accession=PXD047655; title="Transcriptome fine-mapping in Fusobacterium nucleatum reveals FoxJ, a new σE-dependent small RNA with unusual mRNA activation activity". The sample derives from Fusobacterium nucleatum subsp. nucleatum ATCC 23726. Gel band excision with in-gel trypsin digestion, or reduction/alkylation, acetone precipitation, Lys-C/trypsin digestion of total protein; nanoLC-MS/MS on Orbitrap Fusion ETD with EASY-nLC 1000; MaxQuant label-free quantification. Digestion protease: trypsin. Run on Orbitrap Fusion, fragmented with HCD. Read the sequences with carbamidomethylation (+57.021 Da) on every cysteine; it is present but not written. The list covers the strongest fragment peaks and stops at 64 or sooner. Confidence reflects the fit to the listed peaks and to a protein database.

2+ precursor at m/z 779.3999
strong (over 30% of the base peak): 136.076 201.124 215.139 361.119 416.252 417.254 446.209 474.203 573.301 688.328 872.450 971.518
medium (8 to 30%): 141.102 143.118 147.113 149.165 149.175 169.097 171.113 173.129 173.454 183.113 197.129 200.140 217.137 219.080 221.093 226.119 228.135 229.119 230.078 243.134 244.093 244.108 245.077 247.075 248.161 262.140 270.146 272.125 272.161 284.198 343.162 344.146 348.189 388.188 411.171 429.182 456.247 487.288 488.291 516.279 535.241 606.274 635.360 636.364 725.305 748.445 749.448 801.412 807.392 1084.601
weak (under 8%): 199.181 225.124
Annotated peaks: 147.113: y1, 219.080: a2, 226.119: int(GPA), 247.075: b2, 284.198: int(IVA), 343.162: int(DNI), 348.189: y4, 361.119: b3, 446.209: a4, 456.247: int(DNII), 474.203: b4, 516.279: y6, 573.301: y7, 688.328: y8, 801.412: y9, 872.450: y10, 971.518: y11, 1084.601: y12
Call: MDNIIVAIDGPAGSGK, tentative, 50% / MDNLIVAIDGPAGSGK, tentative, 50%
Neutral mass: 1556.785 Da